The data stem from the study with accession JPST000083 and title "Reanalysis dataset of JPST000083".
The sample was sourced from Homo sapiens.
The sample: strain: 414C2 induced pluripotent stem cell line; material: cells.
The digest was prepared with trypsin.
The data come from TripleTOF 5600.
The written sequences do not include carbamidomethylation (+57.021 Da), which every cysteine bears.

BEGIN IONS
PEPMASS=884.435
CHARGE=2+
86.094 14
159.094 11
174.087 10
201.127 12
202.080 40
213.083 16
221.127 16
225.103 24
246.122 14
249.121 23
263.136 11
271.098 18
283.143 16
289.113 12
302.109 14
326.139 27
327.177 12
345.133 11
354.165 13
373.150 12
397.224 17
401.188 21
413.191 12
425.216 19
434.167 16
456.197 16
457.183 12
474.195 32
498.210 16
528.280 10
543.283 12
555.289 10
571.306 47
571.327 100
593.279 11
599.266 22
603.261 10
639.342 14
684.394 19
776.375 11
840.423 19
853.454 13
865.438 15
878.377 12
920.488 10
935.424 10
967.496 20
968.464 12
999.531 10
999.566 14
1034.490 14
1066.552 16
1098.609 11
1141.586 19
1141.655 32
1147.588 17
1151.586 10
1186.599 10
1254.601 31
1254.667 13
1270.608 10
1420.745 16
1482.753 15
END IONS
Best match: (-17.03)-QNFTFLGHIQTCYR, probability 90%
Matched peaks: y3 = 498.210, y4 = 599.266, y8 = 1034.490, y9 = 1147.588, b3 = 373.150, b4 = 474.195, b11 = 1270.608, b5-H2O = 603.261, b8-NH3^2 = 456.197, b10-H2O = 1151.586, Imm-L/I = 86.094